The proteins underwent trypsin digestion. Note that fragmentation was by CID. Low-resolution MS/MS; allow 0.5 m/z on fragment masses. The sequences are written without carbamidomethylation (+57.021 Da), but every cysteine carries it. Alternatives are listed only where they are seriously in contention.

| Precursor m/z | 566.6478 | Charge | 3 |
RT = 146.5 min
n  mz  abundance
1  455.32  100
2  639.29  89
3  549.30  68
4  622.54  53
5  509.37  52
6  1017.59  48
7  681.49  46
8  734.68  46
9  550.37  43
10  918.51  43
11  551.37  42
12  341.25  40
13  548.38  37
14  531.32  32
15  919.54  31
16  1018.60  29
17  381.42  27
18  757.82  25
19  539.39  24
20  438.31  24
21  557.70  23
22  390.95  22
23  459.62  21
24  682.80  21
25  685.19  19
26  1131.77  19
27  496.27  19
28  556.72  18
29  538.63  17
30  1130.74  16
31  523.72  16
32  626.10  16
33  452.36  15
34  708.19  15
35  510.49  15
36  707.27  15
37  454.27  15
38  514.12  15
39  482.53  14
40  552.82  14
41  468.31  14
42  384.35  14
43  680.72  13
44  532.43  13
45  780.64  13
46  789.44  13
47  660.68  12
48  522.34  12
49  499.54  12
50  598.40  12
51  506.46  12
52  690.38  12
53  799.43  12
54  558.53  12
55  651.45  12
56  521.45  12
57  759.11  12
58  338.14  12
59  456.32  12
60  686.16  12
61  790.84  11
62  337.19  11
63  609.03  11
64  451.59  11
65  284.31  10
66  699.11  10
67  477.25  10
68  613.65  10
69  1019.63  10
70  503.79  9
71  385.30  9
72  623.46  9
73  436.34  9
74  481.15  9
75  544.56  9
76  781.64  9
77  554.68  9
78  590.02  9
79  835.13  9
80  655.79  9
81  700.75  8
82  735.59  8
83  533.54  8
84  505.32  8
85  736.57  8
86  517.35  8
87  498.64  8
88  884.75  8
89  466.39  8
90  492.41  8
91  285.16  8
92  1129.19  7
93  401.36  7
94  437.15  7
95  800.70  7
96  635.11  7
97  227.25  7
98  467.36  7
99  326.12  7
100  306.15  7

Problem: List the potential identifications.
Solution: WFLQDVEVLINGVR[Label:13C(6)15N(4)]
How sure: 0.99

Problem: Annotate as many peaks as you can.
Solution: 284.31 -> y(2); 306.15 -> a(2); 341.25 -> y(3); 390.95 -> y(7)(2+); 438.31 -> y(4)-17; 455.32 -> y(4); 456.32 -> y(4) isotope; 509.37 -> b(8)(2+); 622.54 -> b(10)(2+); 681.49 -> y(6); 690.38 -> b(5); 708.19 -> b(12)(2+); 780.64 -> y(7); 789.44 -> b(6); 918.51 -> b(7); 919.54 -> b(7) isotope; 1017.59 -> b(8); 1018.60 -> b(8) isotope; 1130.74 -> b(9)

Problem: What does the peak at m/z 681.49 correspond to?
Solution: Identity of m/z 681.49: y(6) - the last 6 residues (LINGVR), charge 1+.